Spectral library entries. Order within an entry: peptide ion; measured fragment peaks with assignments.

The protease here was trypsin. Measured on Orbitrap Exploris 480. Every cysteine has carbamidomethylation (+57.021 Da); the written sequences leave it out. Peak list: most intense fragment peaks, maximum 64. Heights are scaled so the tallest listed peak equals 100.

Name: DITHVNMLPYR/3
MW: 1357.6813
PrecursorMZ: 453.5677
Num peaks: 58
110.071 6 imm. H
120.081 2
129.102 2
136.076 4 imm. Y
143.118 2
156.102 2
158.093 2 y(1)-17
166.061 1
175.119 18 y(1)
183.113 1
195.088 2
200.140 1
201.123 22 a(2)
209.139 1
211.119 2 internal TH-28
222.088 1
229.119 2 b(2)
233.129 5 internal PY-28
239.114 11 internal TH
261.124 3 internal PY
278.150 1
321.155 4 y(2)-17
333.167 2
338.182 10 y(2)
348.167 2
351.177 2 internal HVN
359.680 2
361.183 2
417.225 2 y(3)-18
418.208 8 y(3)-17
435.235 100 y(3)
439.230 2 a(4)
449.213 2 b(4)-18
467.225 9 b(4)
499.299 2
538.299 2 a(5)
548.321 6 y(4)
565.309 1
565.794 2 y(9)^2
566.238 1
566.293 17 b(5)
583.264 2
593.304 1
612.385 1
652.339 4 a(6)
662.327 2 b(6)-18
663.364 1
679.359 3 y(5)
680.336 53 b(6)
698.286 1
706.350 2
735.371 6
783.382 5 a(7)
793.404 8 y(6)
804.372 1
811.376 21 b(7)
892.470 20 y(7)
1029.529 7 y(8)
Est. probability: 99%

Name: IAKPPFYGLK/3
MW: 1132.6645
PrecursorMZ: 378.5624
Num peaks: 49
110.071 1
120.081 5 imm. F
129.102 35 y(1)-18
130.086 4 y(1)-17
134.045 5
136.076 4 imm. Y
143.118 3
147.113 6 y(1)
157.134 2 a(2)
171.149 1
183.113 1
185.129 1 b(2)
195.088 3
200.139 4 internal AK
254.150 1
260.197 3 y(2)
317.219 4 y(3)
342.155 2
342.180 2 internal PPF
375.223 1
410.275 1 b(4)
411.733 2
437.215 1
465.213 1 internal PFYG
479.334 2
480.282 7 y(4)
483.340 1
484.266 1
505.244 2 internal PPFY
511.335 4
512.261 6
513.318 1
514.261 2
550.301 2
562.267 2 internal PPFYG
578.296 1 internal PFYGL
587.374 1
625.348 1
627.350 4 y(5)
643.305 1
644.399 2
647.355 4
675.348 6 internal PPFYGL
693.359 4
724.402 29 y(6)
757.405 1
803.444 3
821.454 100 y(7)
949.552 2 y(8)
Est. probability: 99%

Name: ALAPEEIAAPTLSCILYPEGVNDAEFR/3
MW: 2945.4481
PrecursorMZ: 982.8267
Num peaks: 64
120.081 4 imm. F
129.102 2
133.043 2 imm. C(cam)
136.076 6 imm. Y
147.113 1
173.129 2 internal LS-28
175.119 2 y(1)
185.128 4 b(2)
199.108 2 internal PT
201.123 2 internal LS
215.139 1 internal TL
227.103 3 internal PE
243.134 1 internal EI
244.166 2
256.166 2 b(3)
286.140 3 internal EGV
322.187 3 y(2)
353.219 2 b(4)
356.145 4 internal PEE
371.229 3
383.192 1 internal PEGV
399.225 4 internal PTLS
469.231 2 internal PEEI
504.246 1
522.267 6 y(4)
540.267 3 internal PEEIA
589.330 1
611.303 8 b(6)
672.338 3 internal PTLSCI
682.340 4
698.368 2
724.388 5 b(7)
751.332 4 y(6)
753.374 2 y(13)-17^2
767.421 2
785.425 3
795.424 6 b(8)
814.407 2
856.462 1
866.461 11 b(9)
904.477 2
907.426 10 y(8)
915.477 3
922.494 2
929.436 1
1026.513 2
1036.467 5 y(9)
1043.539 3
1046.556 2 b(11)-18
1064.560 3 b(11)
1078.543 1
1115.506 2 y(10)-18
1133.522 100 y(10)
1156.625 4
1159.639 5 b(12)-18
1252.715 6
1296.584 25 y(11)
1315.673 2
1326.728 5
1333.702 1
1409.667 9 y(12)
1424.705 2 b(14)
1455.772 3
1568.846 2
Est. probability: 99%

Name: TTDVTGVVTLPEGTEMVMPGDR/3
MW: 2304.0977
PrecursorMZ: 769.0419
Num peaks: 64
130.086 2
175.108 4 a(2)
175.119 8 y(1)
183.113 2 internal VT-18
185.092 3 b(2)-18
199.108 5 internal PE-28
201.123 2 internal VT
203.103 5 b(2)
227.103 8 internal PE
258.145 3 internal VTG
270.109 2 internal PGD
284.124 5 internal PEG
300.119 5 b(3)-18
316.150 2 internal TDV
318.130 9 b(3)
339.203 2
341.182 2
357.213 3 internal VTGV
367.161 5
385.171 4 internal PEGT
389.203 4 a(4)
417.198 4 b(4)
427.193 5 y(4)-17
440.250 3
444.220 38 y(4)
472.240 3
496.203 4
500.237 3 b(5)-18
514.213 6 internal PEGTE
518.246 4 b(5)
539.246 2
553.338 2
557.255 5 b(6)-18
573.289 3
575.261 38 b(6)
638.313 4
645.255 5 internal PEGTEM
646.338 4 a(7)
656.324 9 b(7)-18
674.330 38 b(7)
716.331 3 y(13)^2
744.322 4
755.392 4 b(8)-18
773.403 5 b(8)
805.369 28 y(7)
856.440 10 b(9)-18
870.455 3
874.451 2 b(9)
875.362 2
934.411 15 y(8)
951.515 2
969.524 6 b(10)-18
987.534 3 b(10)
1035.458 7 y(9)
1074.471 3 y(10)-18
1092.481 26 y(10)
1203.513 3 y(11)-18
1221.524 11 y(11)
1223.519 2
1282.558 3
1300.565 28 y(12)-18
1318.576 100 y(12)
1431.662 3 y(13)
1532.714 3 y(14)
Est. probability: 99%